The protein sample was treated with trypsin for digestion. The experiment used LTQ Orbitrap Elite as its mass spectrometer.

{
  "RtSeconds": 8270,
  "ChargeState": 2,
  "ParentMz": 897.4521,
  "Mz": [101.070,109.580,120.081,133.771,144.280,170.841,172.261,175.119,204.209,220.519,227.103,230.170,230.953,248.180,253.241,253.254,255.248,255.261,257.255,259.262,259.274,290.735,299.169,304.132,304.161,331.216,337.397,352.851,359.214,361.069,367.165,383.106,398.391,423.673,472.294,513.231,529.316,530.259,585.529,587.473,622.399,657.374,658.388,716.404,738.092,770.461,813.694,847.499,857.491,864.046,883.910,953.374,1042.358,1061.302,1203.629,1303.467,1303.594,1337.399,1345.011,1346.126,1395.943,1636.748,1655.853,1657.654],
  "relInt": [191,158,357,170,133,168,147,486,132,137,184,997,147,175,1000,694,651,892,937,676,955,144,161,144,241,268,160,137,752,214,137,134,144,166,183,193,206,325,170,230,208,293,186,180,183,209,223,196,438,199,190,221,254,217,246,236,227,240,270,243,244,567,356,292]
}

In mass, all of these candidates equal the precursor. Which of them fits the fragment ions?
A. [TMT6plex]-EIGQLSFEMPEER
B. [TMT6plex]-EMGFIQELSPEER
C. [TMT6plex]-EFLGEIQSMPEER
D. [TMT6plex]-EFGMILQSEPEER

The answer is A. Tally of matched b and y ions: 9 for A, 4 for B, 4 for C and 4 for D.

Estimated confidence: 0.99
Peak identities: 101.070 (immonium Q), 120.081 (immonium F), 175.119 (y1), 230.170 (tag ion), 299.169 (int IGQ), 304.161 (y2), 331.216 (a1), 359.214 (b1), 472.294 (b2), 513.231 (y4-NH3), 529.316 (b3), 530.259 (y4), 657.374 (b4), 770.461 (b5), 857.491 (b6)